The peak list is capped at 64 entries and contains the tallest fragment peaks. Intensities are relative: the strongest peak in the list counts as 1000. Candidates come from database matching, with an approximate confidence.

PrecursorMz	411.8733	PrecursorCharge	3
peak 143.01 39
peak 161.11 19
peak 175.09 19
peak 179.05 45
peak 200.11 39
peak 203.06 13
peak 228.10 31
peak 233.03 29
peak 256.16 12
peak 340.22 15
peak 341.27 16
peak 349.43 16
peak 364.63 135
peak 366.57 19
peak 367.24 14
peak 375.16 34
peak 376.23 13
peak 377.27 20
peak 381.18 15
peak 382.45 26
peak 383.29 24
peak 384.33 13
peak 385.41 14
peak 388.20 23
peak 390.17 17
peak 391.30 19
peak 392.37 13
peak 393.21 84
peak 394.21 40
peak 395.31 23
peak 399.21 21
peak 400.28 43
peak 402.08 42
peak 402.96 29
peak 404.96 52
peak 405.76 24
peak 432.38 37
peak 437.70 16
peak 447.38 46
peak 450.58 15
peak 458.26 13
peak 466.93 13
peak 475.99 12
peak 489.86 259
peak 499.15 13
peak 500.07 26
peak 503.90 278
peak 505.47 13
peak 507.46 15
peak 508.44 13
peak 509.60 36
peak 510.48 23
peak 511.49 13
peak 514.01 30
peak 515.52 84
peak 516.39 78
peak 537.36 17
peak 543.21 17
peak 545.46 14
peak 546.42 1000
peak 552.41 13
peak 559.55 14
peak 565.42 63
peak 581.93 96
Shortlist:
- AAIDMVSHSFR | 0.98
Formula: C53H84N16O16S
Monoisotopic mass: 1232.5972 Da
Share of listed intensity explained: 48%
Backbone bonds with an ion: 4 of 10
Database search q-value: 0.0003
Observed mass: 1232.598 Da
Peaks accounted for: 546.42 [y4 or y9^2], 489.86 [y8^2], 364.63 [y9^3], 581.93 [y10^2], 143.01 [b2], 432.38 [y7^2], 228.10 [a3]

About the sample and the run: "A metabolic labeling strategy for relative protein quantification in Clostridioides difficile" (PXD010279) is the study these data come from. The sample originates from Clostridioides difficile 630. The sample: strain: 630Δerm; material: cells; extract: cytosolic protein fraction; medium: brain heart infusion (BHI) complex medium; time: late exponential phase; internal standard: 15N-labelled cells grown on 15N-CDCM. The proteins were cleaved with trypsin. Fragmentation: CID; instrument: LTQ Orbitrap Velos. The fragment scans are low resolution (about ±0.5 m/z).